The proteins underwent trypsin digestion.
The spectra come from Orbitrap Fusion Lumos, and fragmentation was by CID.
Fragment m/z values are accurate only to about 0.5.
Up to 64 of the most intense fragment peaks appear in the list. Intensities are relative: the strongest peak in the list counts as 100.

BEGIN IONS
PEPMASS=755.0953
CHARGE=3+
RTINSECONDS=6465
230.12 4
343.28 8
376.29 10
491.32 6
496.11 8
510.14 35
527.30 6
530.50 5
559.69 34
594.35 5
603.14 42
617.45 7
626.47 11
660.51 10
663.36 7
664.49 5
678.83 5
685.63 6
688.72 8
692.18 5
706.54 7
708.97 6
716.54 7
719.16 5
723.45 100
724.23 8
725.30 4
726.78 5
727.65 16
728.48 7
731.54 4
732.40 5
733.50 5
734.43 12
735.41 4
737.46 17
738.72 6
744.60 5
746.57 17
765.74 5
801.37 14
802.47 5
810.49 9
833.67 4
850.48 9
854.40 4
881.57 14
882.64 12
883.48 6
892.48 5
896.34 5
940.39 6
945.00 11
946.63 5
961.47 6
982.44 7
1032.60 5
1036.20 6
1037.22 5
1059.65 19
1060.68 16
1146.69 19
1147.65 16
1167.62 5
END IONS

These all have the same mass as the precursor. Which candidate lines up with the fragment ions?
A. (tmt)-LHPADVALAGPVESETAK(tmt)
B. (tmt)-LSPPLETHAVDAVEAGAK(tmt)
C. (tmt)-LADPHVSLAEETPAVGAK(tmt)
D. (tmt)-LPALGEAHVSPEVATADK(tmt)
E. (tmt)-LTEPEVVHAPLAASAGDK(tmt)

(tmt)-LPALGEAHVSPEVATADK(tmt), labeled D.

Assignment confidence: high, 99%
Ion assignments: 376.29 is y1, 491.32 is y2, 663.36 is y4, 734.43 is y5, 1059.65 is y8, 1146.69 is y9, 727.65 is y12(2+), 343.28 is b1, 810.49 is b6, 881.57 is b7, 510.14 is b8(2+), 559.69 is b9(2+), 603.14 is b10(2+), 801.37 is b14(2+), 945.00 is b17(2+), 735.41 is y5 13C, 1060.68 is y8 13C, 1147.65 is y9 13C